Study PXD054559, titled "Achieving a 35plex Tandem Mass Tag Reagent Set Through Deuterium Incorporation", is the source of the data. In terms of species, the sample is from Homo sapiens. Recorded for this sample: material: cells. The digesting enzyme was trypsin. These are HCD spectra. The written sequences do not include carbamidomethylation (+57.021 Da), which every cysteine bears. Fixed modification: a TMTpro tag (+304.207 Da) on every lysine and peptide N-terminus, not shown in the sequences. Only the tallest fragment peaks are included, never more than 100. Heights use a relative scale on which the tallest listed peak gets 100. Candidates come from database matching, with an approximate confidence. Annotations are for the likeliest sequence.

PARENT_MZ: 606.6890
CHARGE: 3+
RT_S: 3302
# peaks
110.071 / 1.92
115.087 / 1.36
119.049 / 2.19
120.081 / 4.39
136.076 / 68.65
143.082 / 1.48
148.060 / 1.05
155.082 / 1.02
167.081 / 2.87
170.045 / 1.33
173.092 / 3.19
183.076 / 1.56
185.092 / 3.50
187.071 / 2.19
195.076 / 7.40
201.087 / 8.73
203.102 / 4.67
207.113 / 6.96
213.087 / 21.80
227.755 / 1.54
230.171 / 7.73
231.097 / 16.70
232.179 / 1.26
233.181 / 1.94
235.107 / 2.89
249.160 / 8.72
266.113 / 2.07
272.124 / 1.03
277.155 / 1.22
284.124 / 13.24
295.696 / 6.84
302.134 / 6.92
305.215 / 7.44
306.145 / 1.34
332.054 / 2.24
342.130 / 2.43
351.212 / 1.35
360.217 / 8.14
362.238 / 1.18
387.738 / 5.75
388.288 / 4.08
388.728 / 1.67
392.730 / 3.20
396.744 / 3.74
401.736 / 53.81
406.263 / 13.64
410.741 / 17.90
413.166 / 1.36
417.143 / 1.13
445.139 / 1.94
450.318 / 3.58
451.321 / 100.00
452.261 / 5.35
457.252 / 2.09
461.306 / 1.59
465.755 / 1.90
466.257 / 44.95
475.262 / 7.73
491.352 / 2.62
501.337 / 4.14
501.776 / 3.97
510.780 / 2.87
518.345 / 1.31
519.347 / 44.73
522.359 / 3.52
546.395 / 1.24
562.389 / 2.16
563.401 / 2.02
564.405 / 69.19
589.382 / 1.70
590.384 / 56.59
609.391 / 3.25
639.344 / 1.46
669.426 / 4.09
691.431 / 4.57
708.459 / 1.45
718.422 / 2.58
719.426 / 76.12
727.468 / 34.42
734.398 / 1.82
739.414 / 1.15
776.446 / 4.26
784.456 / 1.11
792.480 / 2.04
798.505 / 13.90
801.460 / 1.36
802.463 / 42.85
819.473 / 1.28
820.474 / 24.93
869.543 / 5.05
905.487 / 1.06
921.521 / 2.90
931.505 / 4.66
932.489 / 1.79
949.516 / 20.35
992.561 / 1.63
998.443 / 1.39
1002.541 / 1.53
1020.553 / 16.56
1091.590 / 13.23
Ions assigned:
- int(AA-28), 115.087
- Imm-Y, 136.076
- int(AA), 143.082
- int(AE-28), 173.092
- int(AE-18), 183.076
- int(AE), 201.087
- int(ET-28), 203.102
- int(AY-28), 207.113
- int(ET-18), 213.087
- int(ET), 231.097
- int(AY), 235.107
- int(YL-28), 249.160
- int(EAA), 272.124
- int(YL), 277.155
- int(AET-18), 284.124
- int(AET), 302.134
- tag ion, 305.215
- int(AAY), 306.145
- b1, 406.263
- y1, 451.321
- a2, 491.352
- b2-18, 501.337
- b2, 519.347
- y2-18, 546.395
- a3, 562.389
- y2, 564.405
- b3, 590.384
- a4, 691.431
- b4, 719.426
- y3, 727.468
- a5, 792.480
- y4, 798.505
- b5-18, 802.463
- b5, 820.474
- y5, 869.543
- a6, 921.521
- b6-18, 931.505
- b6, 949.516
- a7, 992.561
- b7-18, 1002.541
- b7, 1020.553
- b8, 1091.590
Candidates, best first:
1) TIAETEAAYLK: 99%
Modifications: only the fixed ones
Precursor error: +1.1 ppm
Explained intensity: 73%
Precursor neutral mass: 1817.045 Da
Order taken from the database: none